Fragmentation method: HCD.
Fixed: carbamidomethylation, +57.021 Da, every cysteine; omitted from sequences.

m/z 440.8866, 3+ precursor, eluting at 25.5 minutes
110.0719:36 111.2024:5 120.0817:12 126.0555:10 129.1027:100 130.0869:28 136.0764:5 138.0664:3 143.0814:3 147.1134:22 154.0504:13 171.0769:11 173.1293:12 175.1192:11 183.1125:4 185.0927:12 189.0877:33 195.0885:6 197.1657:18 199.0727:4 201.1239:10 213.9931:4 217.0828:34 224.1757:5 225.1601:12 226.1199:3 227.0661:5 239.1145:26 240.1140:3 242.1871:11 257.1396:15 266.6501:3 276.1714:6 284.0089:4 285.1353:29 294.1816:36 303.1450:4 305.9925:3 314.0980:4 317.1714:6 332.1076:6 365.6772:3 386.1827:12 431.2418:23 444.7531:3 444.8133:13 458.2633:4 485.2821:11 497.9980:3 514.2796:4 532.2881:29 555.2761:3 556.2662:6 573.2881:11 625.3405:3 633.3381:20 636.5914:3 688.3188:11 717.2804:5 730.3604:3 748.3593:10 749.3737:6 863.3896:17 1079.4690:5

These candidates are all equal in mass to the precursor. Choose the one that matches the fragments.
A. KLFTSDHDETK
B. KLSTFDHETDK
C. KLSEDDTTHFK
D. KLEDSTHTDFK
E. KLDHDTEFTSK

C. Series b and y, matched ions: 3 for A, 3 for B, 14 for C, 6 for D and 3 for E.

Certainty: 99%
Explained peaks:
Imm-H: 110.0719
Imm-F: 120.0817
y1-18: 129.1027
y1-17: 130.0869
y1: 147.1134
int(LS-28): 173.1293
int(LS-18): 183.1125
int(SE-28): 189.0877
int(SE-18): 199.0727
int(LS): 201.1239
int(SE): 217.0828
b2-18: 224.1757
b2-17: 225.1601
int(TH): 239.1145
b2: 242.1871
int(HF-28): 257.1396
y4(2+): 266.6501
y2-18: 276.1714
int(HF): 285.1353
y2: 294.1816
int(SED-18): 314.0980
y5(2+): 317.1714
int(SED): 332.1076
y6-18(2+): 365.6772
b7-18(2+): 386.1827
y3: 431.2418
b4: 458.2633
y4-18: 514.2796
y4: 532.2881
b5-18: 555.2761
b5-17: 556.2662
b5: 573.2881
y5: 633.3381
b6: 688.3188
y6-18: 730.3604
y6: 748.3593
y7: 863.3896
y9: 1079.4690